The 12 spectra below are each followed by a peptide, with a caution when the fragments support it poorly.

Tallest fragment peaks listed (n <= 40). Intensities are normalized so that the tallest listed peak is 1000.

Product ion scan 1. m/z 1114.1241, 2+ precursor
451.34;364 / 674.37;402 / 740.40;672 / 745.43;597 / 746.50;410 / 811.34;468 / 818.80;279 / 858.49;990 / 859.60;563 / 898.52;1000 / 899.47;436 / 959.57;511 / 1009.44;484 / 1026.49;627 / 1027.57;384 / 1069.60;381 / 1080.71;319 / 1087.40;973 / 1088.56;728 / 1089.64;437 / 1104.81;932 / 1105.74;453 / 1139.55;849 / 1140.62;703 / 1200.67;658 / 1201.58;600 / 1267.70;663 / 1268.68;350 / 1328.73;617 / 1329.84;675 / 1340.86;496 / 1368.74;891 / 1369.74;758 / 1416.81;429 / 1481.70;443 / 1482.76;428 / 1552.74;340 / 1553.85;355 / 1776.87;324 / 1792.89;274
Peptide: [TMTpro]-LQQALTQLQ[Deamidated]SAC[Carbamidomethyl]EK[TMTpro]
Posterior probability: 0.40
Other contenders: [TMTpro]-LQQALTQ[Deamidated]LQSAC[Carbamidomethyl]EK[TMTpro], probability 0.30; [TMTpro]-LQQALTQLQSAC[Carbamidomethyl]EK[TMTpro] isolated at M+1, probability 0.15
The extra dalton could be deamidation or an isotope peak.
Protein: Angiomotin-like protein 1 (AMOTL1, Q8IY63)
Measured neutral mass: 2226.234 Da
Annotated peaks (first sequence): 451.34: y1 +K[TMTpro]; 740.40: y3 +C[Carbamidomethyl]E; 811.34: y4 +A; 898.52: y5 +S; 1140.62: y7 +LQ[Deamidated]; 1268.68: y8 +Q; 1482.76: y10 +LT; 1553.85: y11 +A; 674.37: b3 +[TMTpro]-LQQ; 745.43: b4 +A; 858.49: b5 +L; 959.57: b6 +T; 1200.67: b8 +QL; 1329.84: b9 +Q[Deamidated]; 1416.81: b10 +S; 1776.87: b13 +AC[Carbamidomethyl]E; 1792.89: y13-NH3; 1069.60: b7-H2O; 1104.81: p-H2O^2; 859.60: b5 M+1; 899.47: y5 M+1; 1201.58: b8 M+1

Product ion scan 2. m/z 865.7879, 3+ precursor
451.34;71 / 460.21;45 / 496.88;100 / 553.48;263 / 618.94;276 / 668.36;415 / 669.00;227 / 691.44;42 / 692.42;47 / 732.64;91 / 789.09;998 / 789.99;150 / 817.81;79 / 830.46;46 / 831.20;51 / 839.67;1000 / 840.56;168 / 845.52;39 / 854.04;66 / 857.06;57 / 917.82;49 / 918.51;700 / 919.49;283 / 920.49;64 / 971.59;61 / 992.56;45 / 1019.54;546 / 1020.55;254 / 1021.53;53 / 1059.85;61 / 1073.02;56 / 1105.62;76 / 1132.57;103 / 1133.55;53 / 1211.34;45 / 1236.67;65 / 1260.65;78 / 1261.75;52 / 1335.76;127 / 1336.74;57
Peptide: [TMTpro]-SSIVEDGLMVQITPETMN[Deamidated]GLR
Posterior probability: 0.90
Formula: C104[13C]7H188N26[15N]2O38S2
Protein: Zinc finger FYVE domain-containing protein 16 (ZFYVE16, Q7Z3T8)
Measured neutral mass: 2594.342 Da
Annotated peaks: 460.21: y4; 692.42: y6 +TM; 918.51: y8 +PE; 1019.54: y9 +T; 1132.57: y10 +I; 1260.65: y11 +Q; 691.44: b4; 992.56: b7 +EDG; 496.88: b7^2; 1105.62: b8 +L; 553.48: b8^2; 1236.67: b9 +M; 618.94: b9^2; 1335.76: b10 +V; 668.36: b10^2; 732.64: b11^2 +Q; 789.09: b12^2 +I; 839.67: b13^2 +T; 1211.34: b20^2; 830.46: b13-H2O^2; 451.34: a2; 919.49: y8 M+1; 1020.55: y9 M+1; 1133.55: y10 M+1; 1261.75: y11 M+1; 1336.74: b10 M+1

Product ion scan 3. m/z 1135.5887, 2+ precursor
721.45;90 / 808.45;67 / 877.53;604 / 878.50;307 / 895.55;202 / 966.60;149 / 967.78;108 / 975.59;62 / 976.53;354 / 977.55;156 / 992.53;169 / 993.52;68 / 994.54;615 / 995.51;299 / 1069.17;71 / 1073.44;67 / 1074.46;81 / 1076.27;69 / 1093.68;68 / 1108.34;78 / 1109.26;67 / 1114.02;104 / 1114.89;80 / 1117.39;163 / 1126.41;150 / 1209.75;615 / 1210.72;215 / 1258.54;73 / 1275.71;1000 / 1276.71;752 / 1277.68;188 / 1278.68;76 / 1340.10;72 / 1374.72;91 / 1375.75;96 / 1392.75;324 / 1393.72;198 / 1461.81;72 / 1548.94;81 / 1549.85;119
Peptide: [TMTpro]-GSGSQSSVPSVDQFTGVGIR isolated at M+1
Posterior probability: 0.90
Formula: C90[13C]7H158N26[15N]2O34
Protein: Structural maintenance of chromosomes protein 3 (SMC3, Q9UQE7)
Measured neutral mass: 2269.163 Da (M+1 peak)
Annotated peaks: 877.53: y8; 992.53: y9 +D; 1275.71: y12 +PSV; 1461.81: y14 +SV; 1548.94: y15 +S; 721.45: b5; 808.45: b6 +S; 895.55: b7 +S; 994.54: b8 +V; 1392.75: b12; 975.59: y9-NH3; 1258.54: y12-NH3; 976.53: b8-H2O; 1375.75: b12-NH3; 966.60: a8; 1074.46: b9-NH3 or y10-NH3; 1374.72: y13 or b12-H2O; 1126.41: p-H2O^2; 878.50: y8 M+1; 993.52: y9 M+1; 995.51: b8 M+1; 1276.71: y12 M+1; 1393.72: b12 M+1

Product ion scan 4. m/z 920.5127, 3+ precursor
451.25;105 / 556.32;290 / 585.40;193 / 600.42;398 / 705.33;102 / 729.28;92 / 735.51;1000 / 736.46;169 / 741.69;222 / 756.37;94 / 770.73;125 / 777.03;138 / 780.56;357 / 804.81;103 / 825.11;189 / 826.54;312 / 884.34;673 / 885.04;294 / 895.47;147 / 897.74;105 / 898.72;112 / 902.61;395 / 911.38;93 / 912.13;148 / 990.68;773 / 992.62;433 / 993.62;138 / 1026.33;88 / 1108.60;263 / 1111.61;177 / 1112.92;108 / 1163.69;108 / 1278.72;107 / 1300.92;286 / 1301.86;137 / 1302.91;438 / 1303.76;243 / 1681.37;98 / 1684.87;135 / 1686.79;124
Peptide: [TMTpro]-EEETSIDVAGK[TMTpro]PN[Deamidated]EVTK[TMTpro]
Posterior probability: 0.99
Formula: C101[13C]21H202N22[15N]6O42
Protein: Monocarboxylate transporter 1 (SLC16A1, P53985)
Measured neutral mass: 2758.516 Da
Annotated peaks: 451.25: y1 +K[TMTpro]; 780.56: y4 +EVT; 895.47: y5 +N[Deamidated]; 992.62: y6 +P; 741.69: y8^2 +GK[TMTpro]; 777.03: y9^2 +A; 826.54: y10^2 +V; 1163.69: y16^2; 1108.60: b7; 1278.72: b9 +VA; 990.68: b13^2; 884.34: y11^2 or b11^2

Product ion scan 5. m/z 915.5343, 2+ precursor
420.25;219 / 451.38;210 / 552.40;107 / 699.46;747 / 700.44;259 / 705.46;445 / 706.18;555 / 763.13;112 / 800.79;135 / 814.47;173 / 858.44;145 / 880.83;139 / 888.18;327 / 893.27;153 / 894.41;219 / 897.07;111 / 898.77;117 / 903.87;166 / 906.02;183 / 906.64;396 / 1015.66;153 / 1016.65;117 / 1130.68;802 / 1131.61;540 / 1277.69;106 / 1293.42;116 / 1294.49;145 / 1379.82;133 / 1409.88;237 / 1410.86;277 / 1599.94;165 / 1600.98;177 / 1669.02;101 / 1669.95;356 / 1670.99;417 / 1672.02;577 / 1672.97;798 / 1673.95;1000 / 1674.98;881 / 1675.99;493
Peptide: [TMTpro]-DYK[TMTpro]DFTK[TMTpro] isolated at M+1
Posterior probability: 0.99
Formula: C66[13C]21H136N12[15N]6O23
Protein: Synergin gamma (SYNRG, Q9UMZ2)
Measured neutral mass: 1829.054 Da (M+1 peak)
Annotated peaks: 451.38: y1 +K[TMTpro]; 552.40: y2 +T; 699.46: y3 +F; 814.47: y4 +D; 1409.88: y6 +YK[TMTpro]; 705.46: y6^2; 420.25: b1 +[TMTpro]-D; 1015.66: b3 +YK[TMTpro]; 1130.68: b4 +D; 1277.69: b5 +F; 906.02: p-H2O^2; 700.44: y3 M+1; 1016.65: b3 M+1; 1131.61: b4 M+1

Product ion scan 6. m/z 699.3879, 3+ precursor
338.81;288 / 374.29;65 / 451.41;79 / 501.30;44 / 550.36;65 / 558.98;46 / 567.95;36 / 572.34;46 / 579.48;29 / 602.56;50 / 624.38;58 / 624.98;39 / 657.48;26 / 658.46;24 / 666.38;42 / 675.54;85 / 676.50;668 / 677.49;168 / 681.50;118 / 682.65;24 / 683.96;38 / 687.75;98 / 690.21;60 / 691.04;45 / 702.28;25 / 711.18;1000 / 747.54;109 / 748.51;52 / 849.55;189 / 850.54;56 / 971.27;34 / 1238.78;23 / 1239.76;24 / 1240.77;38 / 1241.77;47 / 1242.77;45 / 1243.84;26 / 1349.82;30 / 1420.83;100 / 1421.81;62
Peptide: [TMTpro]-GSTPTTPTSSQAPQK[TMTpro]
Posterior probability: 0.99
Formula: C77[13C]14H152N20[15N]4O31
Protein: Nuclear pore complex protein Nup214 (NUP214, P35658)
Measured neutral mass: 2095.142 Da
Annotated peaks: 451.41: y1 +K[TMTpro]; 579.48: y2 +Q; 676.50: y3 +P; 338.81: y3^2; 747.54: y4 +A; 374.29: y4^2; 624.38: y9^2; 550.36: b3 +[TMTpro]-GST; 748.51: b5 +PT; 849.55: b6 +T; 567.95: b9^2 +PTS; 1349.82: b11 +SQ; 1420.83: b12 +A; 711.18: b12^2; 558.98: b9-H2O^2; 602.56: b10-H2O^2; 677.49: y3 M+1; 850.54: b6 M+1; 1421.81: b12 M+1

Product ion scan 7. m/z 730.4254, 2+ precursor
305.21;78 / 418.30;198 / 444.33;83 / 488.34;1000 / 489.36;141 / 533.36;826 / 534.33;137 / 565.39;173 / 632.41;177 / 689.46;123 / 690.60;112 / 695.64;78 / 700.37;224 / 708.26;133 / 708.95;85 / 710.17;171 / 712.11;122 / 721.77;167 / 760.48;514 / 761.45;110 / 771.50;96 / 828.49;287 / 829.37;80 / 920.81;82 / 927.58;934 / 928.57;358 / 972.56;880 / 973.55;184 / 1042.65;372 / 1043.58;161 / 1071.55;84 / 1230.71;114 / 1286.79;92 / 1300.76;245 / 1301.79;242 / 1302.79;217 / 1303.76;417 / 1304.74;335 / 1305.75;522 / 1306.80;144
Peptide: [TMTpro]-LN[Deamidated]VGAPDVTLR
Posterior probability: 0.99
Formula: C58[13C]7H111N15[15N]2O20
Protein: Neuroblast differentiation-associated protein AHNAK (AHNAK, Q09666)
Measured neutral mass: 1458.836 Da
Annotated peaks: 488.34: y4; 700.37: y6 +PD; 771.50: y7 +A; 828.49: y8 +G; 927.58: y9 +V; 1042.65: y10 +N[Deamidated]; 418.30: b1 +[TMTpro]-L; 533.36: b2 +N[Deamidated]; 632.41: b3 +V; 689.46: b4 +G; 760.48: b5 +A; 972.56: b7 +PD; 1071.55: b8 +V; 721.77: p-H2O^2; 489.36: y4 M+1; 534.33: b2 M+1; 761.45: b5 M+1; 829.37: y8 M+1; 928.57: y9 M+1; 973.55: b7 M+1; 1043.58: y10 M+1

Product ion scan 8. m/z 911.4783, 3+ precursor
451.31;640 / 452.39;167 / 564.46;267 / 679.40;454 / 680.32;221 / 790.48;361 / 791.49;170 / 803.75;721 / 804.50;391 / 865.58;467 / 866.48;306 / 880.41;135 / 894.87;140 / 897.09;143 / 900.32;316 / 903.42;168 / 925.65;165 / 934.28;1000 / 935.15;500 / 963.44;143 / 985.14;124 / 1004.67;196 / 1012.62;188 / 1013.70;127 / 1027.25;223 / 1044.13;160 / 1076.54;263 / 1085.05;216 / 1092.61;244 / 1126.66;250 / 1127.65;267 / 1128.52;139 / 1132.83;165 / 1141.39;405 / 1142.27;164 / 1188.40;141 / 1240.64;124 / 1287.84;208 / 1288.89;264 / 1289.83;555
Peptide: [TMTpro]-GDTLVLGDMDGNLN[Deamidated]FWDLK[TMTpro]
Posterior probability: 0.45
Other contenders: [TMTpro]-GDTLVLGDMDGN[Deamidated]LNFWDLK[TMTpro], probability 0.30
These differ only in where the modification sits.
Measured neutral mass: 2731.413 Da
Annotated peaks (first sequence): 451.31: y1 +K[TMTpro]; 564.46: y2 +L; 679.40: y3 +D; 865.58: y4 +W; 1012.62: y5 +F; 1127.65: y6 +N[Deamidated]; 1240.64: y7 +L; 790.48: b5; 803.75: b13^2; 934.28: b15^2 +N[Deamidated]F; 1085.05: b17^2 +WD; 1141.39: b18^2 +L; 925.65: b15-H2O^2; 1132.83: b18-H2O^2; 452.39: y1 M+1; 680.32: y3 M+1; 791.49: b5 M+1; 866.48: y4 M+1; 1013.70: y5 M+1

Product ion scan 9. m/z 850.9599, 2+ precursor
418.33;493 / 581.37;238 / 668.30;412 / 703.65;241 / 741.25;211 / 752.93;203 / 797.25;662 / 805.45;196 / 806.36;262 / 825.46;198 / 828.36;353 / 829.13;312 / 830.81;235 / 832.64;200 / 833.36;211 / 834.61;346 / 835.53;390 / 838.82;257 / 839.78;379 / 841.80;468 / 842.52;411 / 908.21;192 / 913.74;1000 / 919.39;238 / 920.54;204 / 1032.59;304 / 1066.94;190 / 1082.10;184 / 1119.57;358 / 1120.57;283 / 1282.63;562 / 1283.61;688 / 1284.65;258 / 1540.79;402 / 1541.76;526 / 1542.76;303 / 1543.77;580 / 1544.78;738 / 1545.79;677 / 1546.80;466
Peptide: [TMTpro]-LYSLNC[Carbamidomethyl]TQLAGR isolated at M+1
Posterior probability: 0.99
Formula: C67[13C]7H123N19[15N]2O22S
Protein: Intermembrane lipid transfer protein VPS13D (VPS13D, Q5THJ4)
Measured neutral mass: 1699.905 Da (M+1 peak)
Annotated peaks: 805.45: y7; 919.39: y8 +N; 1032.59: y9 +L; 1119.57: y10 +S; 1282.63: y11 +Y; 418.33: b1 +[TMTpro]-L; 581.37: b2 +Y; 668.30: b3 +S; 841.80: p-H2O^2; 1120.57: y10 M+1

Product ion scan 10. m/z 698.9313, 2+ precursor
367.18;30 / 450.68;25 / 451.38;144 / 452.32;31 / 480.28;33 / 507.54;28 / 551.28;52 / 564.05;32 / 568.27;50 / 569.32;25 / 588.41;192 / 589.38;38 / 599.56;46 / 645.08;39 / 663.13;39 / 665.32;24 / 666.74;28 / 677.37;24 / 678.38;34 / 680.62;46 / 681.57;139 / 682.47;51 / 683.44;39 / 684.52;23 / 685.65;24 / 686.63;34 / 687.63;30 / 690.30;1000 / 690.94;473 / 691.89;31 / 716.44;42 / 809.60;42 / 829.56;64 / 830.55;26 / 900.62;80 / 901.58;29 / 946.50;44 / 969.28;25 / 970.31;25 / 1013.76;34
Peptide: QAALLALQHK[TMTpro]
Posterior probability: 0.99
Formula: C57[13C]7H110N16[15N]2O16
Protein: Pericentriolar material 1 protein (PCM1, Q15154)
Measured neutral mass: 1395.848 Da
Annotated peaks: 451.38: y1 +K[TMTpro]; 588.41: y2 +H; 716.44: y3 +Q; 829.56: y4 +L; 900.62: y5 +A; 1013.76: y6 +L; 568.27: b6; 681.57: b7 +L; 809.60: b8 +Q; 946.50: b9 +H; 367.18: b4-NH3; 480.28: b5-NH3; 551.28: b6-NH3; 690.30: p-H2O^2; 452.32: y1 M+1; 569.32: b6 M+1; 589.38: y2 M+1; 682.47: b7 M+1; 830.55: y4 M+1; 901.58: y5 M+1

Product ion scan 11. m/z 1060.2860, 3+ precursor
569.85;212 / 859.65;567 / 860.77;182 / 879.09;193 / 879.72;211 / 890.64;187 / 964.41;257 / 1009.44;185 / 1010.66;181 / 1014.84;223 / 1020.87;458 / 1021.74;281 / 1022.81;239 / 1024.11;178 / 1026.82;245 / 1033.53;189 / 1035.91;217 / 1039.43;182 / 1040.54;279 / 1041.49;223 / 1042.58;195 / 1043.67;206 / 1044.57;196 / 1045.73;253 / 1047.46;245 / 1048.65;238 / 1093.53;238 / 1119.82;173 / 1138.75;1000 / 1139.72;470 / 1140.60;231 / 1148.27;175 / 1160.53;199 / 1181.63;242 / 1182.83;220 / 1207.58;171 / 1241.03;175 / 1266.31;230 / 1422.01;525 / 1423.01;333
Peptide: [TMTpro]-QSLLLPGPIVVPNFFLPPQQLEASLR isolated at M+1
Posterior probability: 0.55
Measured neutral mass: 3177.836 Da (M+1 peak)
Annotated peaks: 1138.75: y10; 569.85: y10^2; 879.09: y15^2; 1160.53: y21^2; 859.65: b5; 1422.01: b11; 890.64: b14^2 +PNF; 964.41: b15^2 +F; 1020.87: b16^2 +L; 1181.63: b19^2 +PPQ; 860.77: b5 M+1; 1139.72: y10 M+1; 1423.01: b11 M+1

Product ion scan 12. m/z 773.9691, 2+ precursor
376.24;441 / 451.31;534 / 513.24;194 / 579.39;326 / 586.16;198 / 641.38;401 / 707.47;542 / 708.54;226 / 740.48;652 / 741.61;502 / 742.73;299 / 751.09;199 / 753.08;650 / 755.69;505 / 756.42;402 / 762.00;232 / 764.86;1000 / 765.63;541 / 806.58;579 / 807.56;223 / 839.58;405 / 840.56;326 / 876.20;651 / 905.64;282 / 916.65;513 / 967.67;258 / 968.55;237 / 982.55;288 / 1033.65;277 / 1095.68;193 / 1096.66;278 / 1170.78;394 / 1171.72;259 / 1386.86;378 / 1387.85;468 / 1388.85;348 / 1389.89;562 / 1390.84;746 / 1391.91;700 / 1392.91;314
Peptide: [TMTpro]-AHQVVQQK[TMTpro] isolated at M+1
Posterior probability: 0.99
Formula: C56[13C]14H118N16[15N]4O18
Protein: 1-phosphatidylinositol 4,5-bisphosphate phosphodiesterase eta-1 (PLCH1, Q4KWH8)
Measured neutral mass: 1545.924 Da (M+1 peak)
Annotated peaks: 451.31: y1 +K[TMTpro]; 579.39: y2 +Q; 707.47: y3 +Q; 806.58: y4 +V; 905.64: y5 +V; 1033.65: y6 +Q; 1170.78: y7 +H; 586.16: y7^2; 376.24: b1 +[TMTpro]-A; 513.24: b2 +H; 641.38: b3 +Q; 740.48: b4 +V; 839.58: b5 +V; 967.67: b6 +Q; 1095.68: b7 +Q; 764.86: p-H2O^2; 708.54: y3 M+1; 807.56: y4 M+1; 1171.72: y7 M+1

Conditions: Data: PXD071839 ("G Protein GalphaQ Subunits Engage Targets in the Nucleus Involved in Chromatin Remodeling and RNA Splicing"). Sample origin: Homo sapiens. The sample: strain: HEK293A; material: cells; extract: streptavidin pulldown of biotinylated proteins; multiplexed conditions: Galphaq(Q209L)-TurboID, Galphaq(wild type)-TurboID, TurboID-CaaX control. The protein sample was treated with trypsin for digestion. Instrument = Orbitrap Fusion; fragmentation = CID. Fragment tolerance: 0.5 m/z.